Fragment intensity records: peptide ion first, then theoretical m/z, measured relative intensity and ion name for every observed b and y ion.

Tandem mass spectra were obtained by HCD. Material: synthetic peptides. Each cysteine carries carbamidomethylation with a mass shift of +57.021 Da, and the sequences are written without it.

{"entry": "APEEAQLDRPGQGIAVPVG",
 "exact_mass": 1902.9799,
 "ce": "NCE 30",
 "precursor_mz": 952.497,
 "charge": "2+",
 "mz_values": [169.097, 175.108, 272.160, 298.140, 371.229, 427.182, 498.219, 626.278, 646.815, 675.326, 731.868, 739.362, 767.386, 816.921, 854.389, 865.447, 1010.490, 1050.605, 1165.632, 1278.716, 1292.623, 1349.644, 1406.775, 1462.729, 1477.812, 1533.766, 1632.834],
 "intensity_values": [4, 4, 100, 5, 7, 14, 8, 7, 4, 20, 31, 4, 45, 11, 3, 1, 12, 3, 5, 4, 3, 3, 3, 4, 2, 8, 30],
 "ann": ["b2+", "y2+", "y3+", "b3+", "y4+", "b4+", "b5+", "b6+", "b12++", "b13++", "b14++", "b7+", "b15++", "b16++", "b8+", "b17++", "b9+", "y11+", "y12+", "y13+", "b12+", "b13+", "y14+", "b14+", "y15+", "b15+", "b16+"]}

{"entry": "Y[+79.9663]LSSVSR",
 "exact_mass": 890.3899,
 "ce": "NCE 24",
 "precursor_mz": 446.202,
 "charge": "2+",
 "mz_values": [175.119, 262.151, 357.121, 361.219, 444.153, 448.251, 535.283, 648.367],
 "intensity_values": [2, 13, 19, 8, 7, 20, 100, 6],
 "ann": ["y1+", "y2+", "b2+", "y3+", "b3+", "y4+", "y5+", "y6+"]}

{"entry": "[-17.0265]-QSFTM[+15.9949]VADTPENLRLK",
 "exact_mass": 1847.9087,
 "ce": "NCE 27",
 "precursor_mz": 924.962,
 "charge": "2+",
 "mz_values": [147.113, 260.197, 416.298, 447.187, 485.788, 529.382, 578.820, 594.223, 628.354, 643.425, 693.291, 701.872, 752.395, 764.328, 825.930, 869.520, 879.355, 970.568, 980.403, 1085.595, 1156.632, 1255.700, 1402.736],
 "intensity_values": [5, 8, 16, 27, 3, 8, 7, 61, 9, 12, 46, 17, 21, 21, 8, 100, 7, 94, 19, 66, 95, 36, 6],
 "ann": ["y1+", "y2+", "y3+", "b4+", "y8++", "y4+", "y10++", "b5+", "y11++", "y5+", "b6+", "y12++", "y13++", "b7+", "y14++", "y7+", "b8+", "y8+", "b9+", "y9+", "y10+", "y11+", "y12+"]}

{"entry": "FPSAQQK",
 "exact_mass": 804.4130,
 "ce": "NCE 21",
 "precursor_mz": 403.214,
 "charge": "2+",
 "mz_values": [147.113, 245.128, 275.171, 329.680, 474.267, 561.299, 658.352],
 "intensity_values": [2, 11, 1, 100, 3, 36, 26],
 "ann": ["y1+", "b2+", "y2+", "y6++", "y4+", "y5+", "y6+"]}

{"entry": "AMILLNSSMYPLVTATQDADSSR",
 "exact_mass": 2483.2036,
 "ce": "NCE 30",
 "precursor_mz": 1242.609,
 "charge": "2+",
 "mz_values": [175.119, 203.085, 262.151, 316.169, 349.183, 429.253, 464.210, 535.247, 542.337, 650.274, 656.380, 743.412, 778.333, 879.380, 950.417, 961.485, 1051.465, 1150.533, 1263.618, 1360.670, 1523.734, 1654.774, 1741.806, 1828.838, 1942.881],
 "intensity_values": [4, 21, 1, 46, 24, 34, 5, 20, 10, 9, 4, 6, 6, 14, 17, 2, 45, 12, 5, 100, 28, 10, 6, 4, 4],
 "ann": ["y1+", "b2+", "y2+", "b3+", "y3+", "b4+", "y4+", "y5+", "b5+", "y6+", "b6+", "b7+", "y7+", "y8+", "y9+", "b9+", "y10+", "y11+", "y12+", "y13+", "y14+", "y15+", "y16+", "y17+", "y18+"]}

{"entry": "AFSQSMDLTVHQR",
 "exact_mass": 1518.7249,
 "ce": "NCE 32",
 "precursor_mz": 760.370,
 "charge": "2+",
 "mz_values": [175.119, 219.113, 303.178, 306.145, 377.222, 434.203, 440.236, 500.256, 521.235, 539.305, 543.772, 607.801, 640.353, 651.317, 724.851, 753.437, 767.303, 868.464, 981.435, 999.504, 1086.536, 1214.595, 1217.562, 1301.627],
 "intensity_values": [22, 37, 26, 11, 1, 2, 50, 2, 5, 21, 7, 4, 42, 21, 5, 48, 4, 60, 2, 52, 100, 13, 2, 32],
 "ann": ["y1+", "b2+", "y2+", "b3+", "y6++", "b4+", "y3+", "y8++", "b5+", "y4+", "y9++", "y10++", "y5+", "y11++", "y12++", "y6+", "b7+", "y7+", "b9+", "y8+", "y9+", "y10+", "b11+", "y11+"]}

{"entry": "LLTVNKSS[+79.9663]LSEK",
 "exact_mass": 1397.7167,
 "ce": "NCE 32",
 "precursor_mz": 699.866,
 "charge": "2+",
 "mz_values": [147.113, 227.175, 328.223, 363.187, 486.724, 536.258, 586.782, 972.440, 1071.508, 1172.556],
 "intensity_values": [76, 100, 56, 28, 18, 16, 63, 62, 24, 51],
 "ann": ["y1+", "b2+", "b3+", "y3+", "y8++", "y9++", "y10++", "y8+", "y9+", "y10+"]}

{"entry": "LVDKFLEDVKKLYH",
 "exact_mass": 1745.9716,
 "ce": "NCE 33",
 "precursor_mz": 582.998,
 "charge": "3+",
 "mz_values": [156.077, 213.160, 280.663, 319.140, 328.187, 344.711, 394.245, 432.224, 451.758, 456.282, 480.755, 516.280, 560.319, 572.822, 603.350, 646.356, 658.385, 688.414, 710.403, 714.927, 716.434, 767.917, 787.482, 796.458, 817.451, 845.477, 902.509, 960.504, 1031.552, 1059.572, 1144.636, 1291.704],
 "intensity_values": [100, 32, 1, 29, 9, 18, 61, 15, 10, 6, 2, 9, 37, 14, 13, 37, 4, 21, 24, 3, 5, 74, 8, 5, 20, 3, 9, 13, 12, 3, 9, 4],
 "ann": ["y1+", "b2+", "y4++", "y2+", "b3+", "y5++", "y6++", "y3+", "y7++", "b4+", "b8++", "y8++", "y4+", "y9++", "b5+", "y10++", "b11++", "y5+", "y11++", "b12++", "b6+", "y12++", "y6+", "b13++", "y13++", "b7+", "y7+", "b8+", "y8+", "b9+", "y9+", "y10+"]}

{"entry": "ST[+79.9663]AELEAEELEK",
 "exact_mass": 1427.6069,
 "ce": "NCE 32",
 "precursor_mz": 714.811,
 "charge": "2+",
 "mz_values": [147.113, 269.053, 276.155, 340.090, 389.239, 469.133, 518.282, 647.325, 718.362, 847.404, 960.488, 1089.531, 1160.568],
 "intensity_values": [20, 8, 19, 2, 21, 9, 19, 22, 71, 100, 93, 50, 20],
 "ann": ["y1+", "b2+", "y2+", "b3+", "y3+", "b4+", "y4+", "y5+", "y6+", "y7+", "y8+", "y9+", "y10+"]}

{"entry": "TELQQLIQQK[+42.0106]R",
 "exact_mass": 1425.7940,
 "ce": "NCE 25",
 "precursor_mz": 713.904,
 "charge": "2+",
 "mz_values": [175.119, 231.098, 344.182, 345.224, 472.240, 473.283, 478.288, 542.317, 598.859, 600.299, 601.342, 663.380, 713.383, 714.426, 826.467, 827.510, 954.525, 955.568, 1082.584, 1083.627, 1196.711, 1252.690],
 "intensity_values": [14, 32, 14, 14, 16, 27, 4, 16, 39, 15, 77, 1, 48, 100, 18, 47, 6, 53, 3, 22, 10, 6],
 "ann": ["y1+", "b2+", "b3+", "y2+", "b4+", "y3+", "y7++", "y8++", "y9++", "b5+", "y4+", "y10++", "b6+", "y5+", "b7+", "y6+", "b8+", "y7+", "b9+", "y8+", "y9+", "b10+"]}

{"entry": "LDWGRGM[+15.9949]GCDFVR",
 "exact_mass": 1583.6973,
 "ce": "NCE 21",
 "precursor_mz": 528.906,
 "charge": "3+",
 "mz_values": [229.118, 415.198, 421.256, 536.283, 557.250, 585.761, 678.800, 736.314, 753.335],
 "intensity_values": [23, 2, 2, 2, 1, 21, 100, 45, 1],
 "ann": ["b2+", "b3+", "y3+", "y4+", "y9++", "y10++", "y11++", "y12++", "y6+"]}

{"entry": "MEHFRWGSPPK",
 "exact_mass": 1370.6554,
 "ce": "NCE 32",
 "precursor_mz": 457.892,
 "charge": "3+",
 "mz_values": [147.113, 171.113, 244.166, 261.090, 341.218, 351.163, 398.149, 414.230, 428.250, 472.713, 485.272, 487.764, 516.229, 556.293, 564.756, 620.815, 671.351, 827.452, 944.420, 974.521, 1031.452],
 "intensity_values": [29, 41, 33, 10, 53, 3, 12, 9, 6, 11, 3, 24, 100, 53, 7, 25, 5, 4, 3, 10, 7],
 "ann": ["y1+", "y3++", "y2+", "b2+", "y3+", "b5++", "b3+", "y7++", "y4+", "b7++", "y5+", "y8++", "b8++", "y9++", "b9++", "y10++", "y6+", "y7+", "b7+", "y8+", "b8+"]}

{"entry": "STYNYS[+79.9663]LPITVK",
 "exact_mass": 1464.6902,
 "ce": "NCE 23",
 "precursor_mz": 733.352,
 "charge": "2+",
 "mz_values": [147.113, 189.087, 246.181, 347.229, 352.150, 460.313, 466.193, 557.366, 557.781, 629.257, 639.312, 670.450, 689.836, 837.448, 1000.511, 1114.554, 1119.476, 1220.523, 1277.618],
 "intensity_values": [27, 13, 12, 34, 9, 3, 18, 59, 5, 17, 100, 12, 6, 51, 27, 35, 4, 4, 11],
 "ann": ["y1+", "b2+", "y2+", "y3+", "b3+", "y4+", "b4+", "y5+", "y9++", "b5+", "y10++", "y6+", "y11++", "y7+", "y8+", "y9+", "b9+", "b10+", "y10+"]}